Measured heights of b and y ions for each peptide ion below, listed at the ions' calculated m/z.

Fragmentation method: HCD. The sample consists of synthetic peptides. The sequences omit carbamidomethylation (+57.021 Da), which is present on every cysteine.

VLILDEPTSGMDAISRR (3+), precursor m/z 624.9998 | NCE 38
Masse 175.1190 Int. 3779 y1
Masse 213.1598 Int. 8750 b2
Masse 301.6903 Int. 1061 y5^2
Masse 326.2438 Int. 1357 b3
Masse 418.2521 Int. 293 y3
Masse 453.2347 Int. 269 y8^2
Masse 496.7507 Int. 437 y9^2
Masse 547.2746 Int. 754 y10^2
Masse 595.8010 Int. 10000 y11^2
Masse 602.3733 Int. 2690 y5
Masse 660.3223 Int. 6670 y12^2
Masse 717.8357 Int. 3850 y13^2
Masse 774.3777 Int. 4624 y14^2
Masse 830.9198 Int. 4102 y15^2
Masse 887.4618 Int. 295 y16^2
Masse 1093.5419 Int. 320 y10
Masse 1190.5946 Int. 662 y11

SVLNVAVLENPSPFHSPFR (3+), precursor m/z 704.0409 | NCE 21
Masse 175.1190 Int. 630 y1
Masse 187.1077 Int. 2644 b2
Masse 300.1918 Int. 815 b3
Masse 414.2347 Int. 1349 b4
Masse 513.3031 Int. 1862 b5
Masse 657.8149 Int. 1407 y11^2
Masse 714.3569 Int. 2971 y12^2
Masse 763.8912 Int. 4990 y13^2
Masse 799.4097 Int. 10000 y14^2
Masse 848.9439 Int. 2922 y15^2
Masse 905.9654 Int. 3523 y16^2
Masse 962.5074 Int. 4700 y17^2
Masse 968.5018 Int. 760 b18^2

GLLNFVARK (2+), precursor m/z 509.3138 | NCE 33
Masse 147.1128 Int. 3125 y1
Masse 171.1128 Int. 10000 b2
Masse 284.1969 Int. 1172 b3
Masse 303.2139 Int. 312 y2
Masse 367.7190 Int. 1295 y6^2
Masse 374.2510 Int. 2168 y3
Masse 398.2398 Int. 649 b4
Masse 424.2610 Int. 1844 y7^2
Masse 473.3195 Int. 3030 y4
Masse 620.3879 Int. 5791 y5
Masse 734.4308 Int. 8096 y6
Masse 847.5148 Int. 6865 y7
Masse 871.5148 Int. 713 b8

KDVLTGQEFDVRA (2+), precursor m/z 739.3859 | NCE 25
Masse 244.1292 Int. 1860 b2
Masse 246.1561 Int. 479 y2
Masse 343.1976 Int. 1771 b3
Masse 345.2245 Int. 10000 y3
Masse 456.2816 Int. 2102 b4
Masse 460.2514 Int. 489 y4
Masse 557.3293 Int. 1281 b5
Masse 568.2908 Int. 135 y10^2
Masse 607.3198 Int. 781 y5
Masse 614.3508 Int. 266 b6
Masse 617.8250 Int. 145 y11^2
Masse 675.3384 Int. 110 y12^2
Masse 694.8621 Int. 942 b12^2
Masse 736.3624 Int. 879 y6
Masse 742.4094 Int. 494 b7
Masse 864.4210 Int. 657 y7
Masse 871.4520 Int. 495 b8
Masse 921.4424 Int. 3899 y8
Masse 1018.5204 Int. 144 b9
Masse 1022.4902 Int. 5024 y9
Masse 1133.5474 Int. 4563 b10
Masse 1135.5742 Int. 2322 y10
Masse 1232.6157 Int. 173 b11
Masse 1234.6426 Int. 1196 y11
Masse 1349.6696 Int. 1219 y12

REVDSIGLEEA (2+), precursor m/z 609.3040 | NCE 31
Masse 219.0975 Int. 956 y2
Masse 348.1401 Int. 486 y3
Masse 350.6848 Int. 342 b6^2
Masse 379.1956 Int. 1017 b7^2
Masse 385.2194 Int. 215 b3
Masse 435.7376 Int. 239 b8^2
Masse 461.2242 Int. 71 y4
Masse 500.2463 Int. 1925 b4
Masse 518.2457 Int. 82 y5
Masse 587.2784 Int. 1896 b5
Masse 700.3624 Int. 3440 b6
Masse 757.3839 Int. 10000 b7
Masse 870.4680 Int. 7773 b8
Masse 999.5106 Int. 8091 b9
Masse 1128.5531 Int. 351 b10

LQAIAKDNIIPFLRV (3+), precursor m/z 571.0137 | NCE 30
Masse 118.0863 Int. 13 y1
Masse 242.1499 Int. 1971 b2
Masse 274.1874 Int. 86 y2
Masse 313.1870 Int. 839 b3
Masse 316.2000 Int. 1696 y5^2
Masse 370.7187 Int. 16 b7^2
Masse 372.7420 Int. 112 y6^2
Masse 387.2714 Int. 225 y3
Masse 426.2711 Int. 205 b4
Masse 427.7402 Int. 438 b8^2
Masse 484.2822 Int. 307 b9^2
Masse 497.3082 Int. 211 b5
Masse 534.3398 Int. 470 y4
Masse 540.8242 Int. 24 b10^2
Masse 607.8664 Int. 332 y10^2
Masse 625.4032 Int. 57 b6
Masse 631.3926 Int. 10000 y5
Masse 643.3850 Int. 511 y11^2
Masse 699.9270 Int. 302 y12^2
Masse 735.4456 Int. 1879 y13^2
Masse 740.4301 Int. 93 b7
Masse 744.4767 Int. 858 y6
Masse 799.4749 Int. 111 y14^2
Masse 854.4730 Int. 943 b8
Masse 857.5607 Int. 114 y7
Masse 967.5571 Int. 1415 b9
Masse 971.6036 Int. 178 y8
Masse 1080.6411 Int. 100 b10
Masse 1086.6306 Int. 311 y9
Masse 1214.7256 Int. 54 y10
Masse 1285.7627 Int. 63 y11

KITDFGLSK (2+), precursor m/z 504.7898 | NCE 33
Masse 147.1128 Int. 5614 y1
Masse 234.1448 Int. 4220 y2
Masse 242.1863 Int. 1097 b2
Masse 276.1630 Int. 378 y5^2
Masse 347.2289 Int. 1226 y3
Masse 404.2504 Int. 1344 y4
Masse 458.2609 Int. 813 b4
Masse 551.3188 Int. 3615 y5
Masse 662.3508 Int. 713 b6
Masse 666.3457 Int. 1628 y6
Masse 767.3934 Int. 10000 y7
Masse 862.4669 Int. 773 b8
Masse 880.4775 Int. 4530 y8

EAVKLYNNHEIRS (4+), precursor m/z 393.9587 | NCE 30
Masse 106.0499 Int. 611 y1
Masse 262.1510 Int. 1677 y2
Masse 321.1719 Int. 3879 y5^2
Masse 344.8334 Int. 192 y8^3
Masse 375.2350 Int. 5659 y3
Masse 378.1934 Int. 3167 y6^2
Masse 425.2264 Int. 4307 y10^3
Masse 435.2148 Int. 8330 y7^2
Masse 458.2492 Int. 1475 y11^3
Masse 481.9283 Int. 760 y12^3
Masse 504.2776 Int. 6763 y4
Masse 516.7465 Int. 10000 y8^2
Masse 573.2885 Int. 9863 y9^2
Masse 637.3360 Int. 2900 y10^2
Masse 641.3365 Int. 3484 y5
Masse 755.3795 Int. 1431 y6
Masse 869.4224 Int. 1724 y7
Masse 1032.4857 Int. 557 y8

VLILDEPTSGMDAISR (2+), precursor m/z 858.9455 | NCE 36
Masse 175.1190 Int. 674 y1
Masse 213.1598 Int. 7202 b2
Masse 262.1510 Int. 646 y2
Masse 326.2438 Int. 1881 b3
Masse 375.2350 Int. 309 y3
Masse 439.3279 Int. 141 b4
Masse 446.2722 Int. 3469 y4
Masse 517.7504 Int. 432 y10^2
Masse 554.3548 Int. 67 b5
Masse 561.2991 Int. 550 y5
Masse 692.3396 Int. 346 y6
Masse 749.3610 Int. 1119 y7
Masse 836.3931 Int. 1302 y8
Masse 937.4407 Int. 956 y9
Masse 1034.4935 Int. 10000 y10
Masse 1163.5361 Int. 2394 y11
Masse 1278.5631 Int. 3020 y12
Masse 1391.6471 Int. 1744 y13
Masse 1504.7312 Int. 350 y14